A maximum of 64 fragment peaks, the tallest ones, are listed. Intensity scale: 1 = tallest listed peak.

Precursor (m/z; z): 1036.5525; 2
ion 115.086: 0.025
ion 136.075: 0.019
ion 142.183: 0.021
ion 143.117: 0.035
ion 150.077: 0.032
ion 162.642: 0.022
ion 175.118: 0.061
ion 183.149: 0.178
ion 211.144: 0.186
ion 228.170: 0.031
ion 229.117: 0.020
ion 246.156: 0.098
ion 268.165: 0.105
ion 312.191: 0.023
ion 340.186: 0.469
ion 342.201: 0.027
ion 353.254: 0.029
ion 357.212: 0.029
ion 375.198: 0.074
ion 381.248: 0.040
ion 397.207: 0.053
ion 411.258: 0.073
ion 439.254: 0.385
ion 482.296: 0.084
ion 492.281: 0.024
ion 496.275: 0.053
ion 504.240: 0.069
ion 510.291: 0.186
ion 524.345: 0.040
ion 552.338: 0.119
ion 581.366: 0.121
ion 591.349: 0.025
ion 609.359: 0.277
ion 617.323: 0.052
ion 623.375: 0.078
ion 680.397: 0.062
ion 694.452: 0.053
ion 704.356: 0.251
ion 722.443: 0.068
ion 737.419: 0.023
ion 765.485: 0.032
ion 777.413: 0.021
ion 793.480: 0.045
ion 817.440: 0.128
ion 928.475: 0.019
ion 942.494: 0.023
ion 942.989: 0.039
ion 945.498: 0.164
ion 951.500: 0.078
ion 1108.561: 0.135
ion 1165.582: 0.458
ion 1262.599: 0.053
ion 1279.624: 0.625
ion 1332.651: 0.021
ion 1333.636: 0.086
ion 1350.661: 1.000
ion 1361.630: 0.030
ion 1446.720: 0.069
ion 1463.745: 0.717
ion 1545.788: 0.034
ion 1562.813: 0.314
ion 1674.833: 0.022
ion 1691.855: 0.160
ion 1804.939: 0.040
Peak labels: 175.12 (y1 +R), 246.16 (y2 +A), 375.20 (y3 +E), 504.24 (y4 +E), 617.32 (y5 +L), 704.36 (y6 +S), 817.44 (y7 +I), 945.50 (y8 +Q), 1108.56 (y9 +Y), 1165.58 (y10 +G), 1279.62 (y11 +N), 1350.66 (y12 +A), 1463.75 (y13 +I), 1562.81 (y14 +V), 1691.86 (y15 +E), 1804.94 (y16 +L), 951.50 (y17(2+) +P), 268.17 (b3 +GLP), 381.25 (b4 +L), 510.29 (b5 +E), 609.36 (b6 +V), 722.44 (b7 +I), 793.48 (b8 +A), 928.48 (y8-NH3), 1262.60 (y11-NH3), 1332.65 (y12-H2O), 1333.64 (y12-NH3), 1446.72 (y13-NH3), 1545.79 (y14-NH3), 1674.83 (y15-NH3), 942.49 (y17-H2O(2+)), 942.99 (y17-NH3(2+)), 492.28 (b5-H2O), 591.35 (b6-H2O), 143.12 (a2), 353.25 (a4), 482.30 (a5), 581.37 (a6), 694.45 (a7), 765.49 (a8), 183.15 (internal-LP-CO), 211.14 (internal-LP), 229.12 (internal-EV), 340.19 (internal-PLE), 342.20 (internal-LEV), 439.25 (internal-PLEV), 552.34 (internal-PLEVI), 623.38 (internal-PLEVIA), 136.08 (imm. Y)
Possible sequences:
1. GLPLEVIANGYQISLEEAR (0.99)
PTMs: none
Precursor mass error: -2.2 ppm
Share of listed intensity explained: 93%
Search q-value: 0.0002
Neutral mass: 2071.090 Da

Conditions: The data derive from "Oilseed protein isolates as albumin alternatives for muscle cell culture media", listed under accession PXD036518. Conditions of this sample: organism: Brassica napus; material: rapeseed protein isolate; extract: alkaline extraction, acid precipitation, soluble at pH 7.2, ultrafiltration 3 kDa. The digestion used trypsin. Instrument: Orbitrap Exploris 480 (fragmentation by HCD).